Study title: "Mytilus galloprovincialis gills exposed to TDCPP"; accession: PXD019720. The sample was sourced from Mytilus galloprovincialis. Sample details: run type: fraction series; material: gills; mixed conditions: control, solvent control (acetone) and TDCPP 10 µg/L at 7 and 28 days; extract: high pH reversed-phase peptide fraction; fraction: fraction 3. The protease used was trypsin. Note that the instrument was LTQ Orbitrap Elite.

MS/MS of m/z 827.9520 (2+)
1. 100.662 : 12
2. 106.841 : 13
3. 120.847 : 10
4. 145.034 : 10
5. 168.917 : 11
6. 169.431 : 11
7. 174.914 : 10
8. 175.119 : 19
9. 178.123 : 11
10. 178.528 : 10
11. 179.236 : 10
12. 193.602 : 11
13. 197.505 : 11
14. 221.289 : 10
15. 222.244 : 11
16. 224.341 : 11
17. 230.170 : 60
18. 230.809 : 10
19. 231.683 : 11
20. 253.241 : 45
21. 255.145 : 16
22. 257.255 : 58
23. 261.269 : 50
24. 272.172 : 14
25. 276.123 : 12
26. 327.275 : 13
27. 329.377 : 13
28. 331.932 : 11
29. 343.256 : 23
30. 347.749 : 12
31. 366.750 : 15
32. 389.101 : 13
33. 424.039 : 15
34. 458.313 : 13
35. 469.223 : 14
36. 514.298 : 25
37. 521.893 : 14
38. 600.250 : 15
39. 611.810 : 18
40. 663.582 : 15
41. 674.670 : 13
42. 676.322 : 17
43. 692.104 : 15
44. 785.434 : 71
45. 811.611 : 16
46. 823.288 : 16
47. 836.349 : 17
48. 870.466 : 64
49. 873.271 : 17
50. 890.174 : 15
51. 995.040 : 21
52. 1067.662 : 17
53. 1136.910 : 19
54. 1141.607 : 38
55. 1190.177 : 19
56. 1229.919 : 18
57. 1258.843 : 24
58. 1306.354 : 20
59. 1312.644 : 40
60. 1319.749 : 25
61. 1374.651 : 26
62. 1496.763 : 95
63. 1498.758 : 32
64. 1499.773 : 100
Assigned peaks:
ion	m/z
y1 +R	175.12
y2 +P	272.17
y4 +EI	514.30
y7 +LQD	870.47
y11	1312.64
b1 +[TMT6plex]-I	343.26
b5	785.43
b8 +LQD	1141.61
y2-NH3	255.15
cleaved tag	230.17
Putative IDs: {"[TMT6plex]-INVNDLQDEIPR": "fairly high"}
PTMs: a TMT 6/10/11-plex tag on the N-terminus; Formula: C68[13C]4H120N19[15N]O24; Monoisotopic mass: 1653.8889 Da; Share of listed intensity explained: 26%; From protein: Protocadherin Fat 4 (MGAL_10B063064, A0A8B6DLH2); Organism: Mytilus galloprovincialis; Measured neutral mass: 1653.889 Da; Order taken from the database: N2-D5, L6-D8, E9-I10